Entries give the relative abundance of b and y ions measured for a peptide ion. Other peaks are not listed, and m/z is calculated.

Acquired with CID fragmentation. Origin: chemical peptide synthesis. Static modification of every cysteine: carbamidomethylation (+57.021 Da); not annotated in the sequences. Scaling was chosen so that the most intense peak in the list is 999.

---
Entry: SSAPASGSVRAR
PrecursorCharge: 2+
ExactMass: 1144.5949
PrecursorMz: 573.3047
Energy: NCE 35
peakList:
- [175.07, 80, "b2"]
- [246.16, 50, "y2"]
- [323.19, 10, "y6++"]
- [343.16, 30, "b4"]
- [366.71, 30, "y7++"]
- [402.26, 60, "y3"]
- [450.75, 999, "y9++"]
- [486.27, 280, "y10++"]
- [501.23, 60, "b6"]
- [529.79, 90, "y11++"]
- [558.25, 210, "b7"]
- [588.36, 60, "y5"]
- [645.28, 150, "b8"]
- [732.41, 80, "y7"]
- [744.35, 20, "b9"]
- [803.45, 90, "y8"]
- [900.45, 210, "b10"]
- [971.49, 130, "b11"]

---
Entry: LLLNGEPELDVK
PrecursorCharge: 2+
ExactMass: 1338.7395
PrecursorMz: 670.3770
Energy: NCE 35
peakList:
- [227.18, 190, "b2"]
- [246.18, 100, "y2"]
- [340.26, 70, "b3"]
- [361.21, 60, "y3"]
- [415.22, 10, "y7++"]
- [454.30, 90, "b4"]
- [474.29, 50, "y4"]
- [511.32, 40, "b5"]
- [557.29, 569, "y10++"]
- [603.33, 30, "y5"]
- [613.83, 150, "y11++"]
- [640.37, 210, "b6"]
- [700.39, 999, "y6"]
- [737.42, 10, "b7"]
- [829.43, 130, "y7"]
- [866.46, 50, "b8"]
- [886.45, 440, "y8"]
- [979.55, 50, "b9"]
- [1000.49, 599, "y9"]
- [1094.57, 140, "b10"]
- [1113.58, 450, "y10"]
- [1193.64, 60, "b11"]

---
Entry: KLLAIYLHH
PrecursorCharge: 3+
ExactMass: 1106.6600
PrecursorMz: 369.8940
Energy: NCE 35
peakList:
- [136.08, 528, "imm(Y)"]
- [156.08, 257, "y1"]
- [203.61, 114, "y3++"]
- [285.15, 999, "y4++"]
- [293.14, 157, "y2"]
- [341.69, 86, "y5++"]
- [351.73, 43, "b6++"]
- [377.21, 29, "y6++"]
- [406.22, 814, "y3"]
- [408.27, 43, "b7++"]
- [426.31, 699, "b4"]
- [433.75, 128, "y7++"]
- [476.80, 114, "b8++"]
- [490.29, 442, "y8++"]
- [539.39, 785, "b5"]
- [569.28, 856, "y4"]
- [682.37, 29, "y5"]
- [702.45, 114, "b6"]
- [753.40, 43, "y6"]
- [815.54, 14, "b7"]

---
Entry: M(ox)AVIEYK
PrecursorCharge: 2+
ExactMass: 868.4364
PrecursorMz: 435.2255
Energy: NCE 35
peakList:
- [147.11, 55, "y1"]
- [219.08, 333, "b2"]
- [310.18, 971, "y2"]
- [318.15, 638, "b3"]
- [439.22, 55, "y3"]
- [552.30, 999, "y4"]
- [560.27, 333, "b5"]
- [651.37, 721, "y5"]
- [722.41, 139, "y6"]
- [723.34, 83, "b6"]

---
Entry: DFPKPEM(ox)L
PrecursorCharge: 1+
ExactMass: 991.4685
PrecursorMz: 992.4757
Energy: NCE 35
peakList:
- [488.25, 20, "b4"]
- [505.23, 400, "y4"]
- [585.30, 10, "b5"]
- [633.33, 90, "y5"]
- [714.35, 40, "b6"]
- [730.38, 739, "y6"]
- [861.38, 170, "b7"]
- [877.45, 999, "y7"]

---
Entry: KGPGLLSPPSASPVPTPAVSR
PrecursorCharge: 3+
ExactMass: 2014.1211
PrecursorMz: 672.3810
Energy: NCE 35
peakList:
- [265.16, 20, "y5++"]
- [364.21, 230, "y7++"]
- [413.74, 10, "y8++"]
- [424.26, 10, "b9++"]
- [453.28, 40, "b5"]
- [462.27, 360, "y9++"]
- [467.77, 10, "b10++"]
- [503.29, 40, "b11++"]
- [505.79, 70, "y10++"]
- [529.31, 130, "y5"]
- [541.30, 10, "y11++"]
- [546.81, 440, "b12++"]
- [566.37, 30, "b6"]
- [595.33, 120, "b13++"]
- [630.36, 60, "y6"]
- [644.87, 859, "b14++"]
- [653.40, 80, "b7"]
- [681.87, 30, "y14++"]
- [725.39, 10, "y15++"]
- [727.41, 999, "y7"]
- [743.92, 20, "b16++"]
- [826.48, 60, "y8"]
- [877.50, 30, "b19++"]
- [923.53, 370, "y9"]
- [934.54, 30, "b10"]
- [1005.57, 70, "b11"]
- [1010.56, 30, "y10"]
- [1092.60, 240, "b12"]
- [1288.73, 70, "b14"]

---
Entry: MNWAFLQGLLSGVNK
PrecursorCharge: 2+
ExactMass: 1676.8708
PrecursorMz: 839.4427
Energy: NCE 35
peakList:
- [246.09, 20, "b2"]
- [261.16, 120, "y2"]
- [360.22, 50, "y3"]
- [417.25, 360, "y4"]
- [432.17, 150, "b3"]
- [458.27, 40, "y9++"]
- [503.21, 140, "b4"]
- [504.28, 699, "y5"]
- [514.81, 10, "y10++"]
- [588.34, 10, "y11++"]
- [617.36, 460, "y6"]
- [623.86, 20, "y12++"]
- [650.28, 180, "b5"]
- [716.90, 320, "y13++"]
- [730.45, 150, "y7"]
- [763.36, 220, "b6"]
- [773.92, 20, "y14++"]
- [787.47, 999, "y8"]
- [891.42, 300, "b7"]
- [915.53, 569, "y9"]
- [948.44, 60, "b8"]
- [1028.61, 569, "y10"]
- [1061.52, 220, "b9"]
- [1174.61, 380, "b10"]
- [1175.68, 889, "y11"]
- [1246.72, 290, "y12"]
- [1261.64, 250, "b11"]
- [1318.66, 40, "b12"]
- [1417.73, 240, "b13"]
- [1432.79, 80, "y13"]
- [1531.77, 50, "b14"]

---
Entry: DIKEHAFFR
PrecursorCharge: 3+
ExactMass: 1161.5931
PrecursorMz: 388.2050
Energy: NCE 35
peakList:
- [229.12, 59, "b2"]
- [270.65, 59, "y4++"]
- [312.16, 216, "b5++"]
- [322.19, 118, "y2"]
- [339.18, 59, "y5++"]
- [347.68, 98, "b6++"]
- [403.70, 78, "y6++"]
- [467.75, 999, "y7++"]
- [469.26, 274, "y3"]
- [524.29, 39, "y8++"]
- [540.29, 216, "y4"]
- [623.31, 78, "b5"]
- [677.35, 39, "y5"]